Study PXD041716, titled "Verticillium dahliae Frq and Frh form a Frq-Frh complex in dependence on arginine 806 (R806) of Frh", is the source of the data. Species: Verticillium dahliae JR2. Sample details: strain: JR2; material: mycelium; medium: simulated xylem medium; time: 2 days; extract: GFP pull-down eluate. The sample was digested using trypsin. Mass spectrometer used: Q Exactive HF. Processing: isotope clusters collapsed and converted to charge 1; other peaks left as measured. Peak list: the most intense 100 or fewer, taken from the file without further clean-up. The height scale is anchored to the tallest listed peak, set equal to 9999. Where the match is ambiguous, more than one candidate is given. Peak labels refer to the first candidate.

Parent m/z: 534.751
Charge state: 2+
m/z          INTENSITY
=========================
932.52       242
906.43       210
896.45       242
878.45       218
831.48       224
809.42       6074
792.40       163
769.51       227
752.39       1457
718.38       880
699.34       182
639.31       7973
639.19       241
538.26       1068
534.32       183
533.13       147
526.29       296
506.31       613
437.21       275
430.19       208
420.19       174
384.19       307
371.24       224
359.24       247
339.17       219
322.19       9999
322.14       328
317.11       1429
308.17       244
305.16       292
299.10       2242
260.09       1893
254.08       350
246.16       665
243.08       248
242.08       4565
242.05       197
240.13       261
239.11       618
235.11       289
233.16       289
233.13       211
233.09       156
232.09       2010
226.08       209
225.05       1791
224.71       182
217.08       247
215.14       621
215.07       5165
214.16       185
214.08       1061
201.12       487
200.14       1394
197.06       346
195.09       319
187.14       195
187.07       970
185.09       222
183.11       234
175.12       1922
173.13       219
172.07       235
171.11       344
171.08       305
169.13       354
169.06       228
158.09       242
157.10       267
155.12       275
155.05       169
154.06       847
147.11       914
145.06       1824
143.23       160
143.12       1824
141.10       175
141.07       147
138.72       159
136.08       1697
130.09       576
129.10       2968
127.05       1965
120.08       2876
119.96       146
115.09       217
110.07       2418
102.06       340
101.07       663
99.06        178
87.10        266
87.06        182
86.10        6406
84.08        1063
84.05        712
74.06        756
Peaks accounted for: 175.12 = y1 +R, 322.19 = y2 +F, 437.21 = y3 +D, 538.26 = y4 +T, 639.31 = y5 +T, 752.39 = y6 +I, 809.42 = y7 +G, 896.45 = y8 +S, 260.09 = b2 +[Carbamidomethyl]-DS, 317.11 = b3 +G, 430.19 = b4 +I, 158.09 = y1-NH3, 305.16 = y2-NH3, 420.19 = y3-NH3, 792.40 = y7-NH3, 242.08 = b2-H2O, 299.10 = b3-H2O, 145.06 = a1, 232.09 = a2, 143.12 = int. GI-CO, 171.11 = int. GI, 187.14 = int. IT-CO, 215.14 = int. IT, 217.08 = int. TD, 74.06 = immonium T, 86.10 = immonium L/I, 120.08 = immonium F, 87.10 = immonium L/I iso1, 233.09 = a2 iso1
Top candidate: [Carbamidomethyl]-DSGITTDFR
P(correct): 80%
Alternative assignments: D[Carbamidomethyl]SGITTDFR 10%
Positional isomers that this scan does not fully resolve.
Observed mass: 1067.487 Da